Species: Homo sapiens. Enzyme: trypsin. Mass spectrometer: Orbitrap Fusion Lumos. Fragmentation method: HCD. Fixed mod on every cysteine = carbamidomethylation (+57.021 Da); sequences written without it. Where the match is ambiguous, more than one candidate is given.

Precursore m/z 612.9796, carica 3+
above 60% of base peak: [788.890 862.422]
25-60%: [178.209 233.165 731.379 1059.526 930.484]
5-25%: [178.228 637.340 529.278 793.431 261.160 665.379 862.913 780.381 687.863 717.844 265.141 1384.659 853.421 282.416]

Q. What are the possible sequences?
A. LFDSTTLEHQK[+114.0429]TFR (prob. 99%)

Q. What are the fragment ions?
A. 233.165 = a2, 261.160 = b2, 637.340 = y9++, 665.379 = y4, 687.863 = y10++, 731.379 = y11++, 780.381 = y12-NH3++, 788.890 = y12++, 793.431 = y5, 853.421 = y13-H2O++, 862.422 = y13++, 930.484 = y6, 1059.526 = y7

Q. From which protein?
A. Eukaryotic translation initiation factor 3 subunit I (EIF3I, Q13347), residues 214 to 227.

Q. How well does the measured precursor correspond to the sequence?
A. With a calculated m/z of 612.9795, the error comes to +0.2 ppm.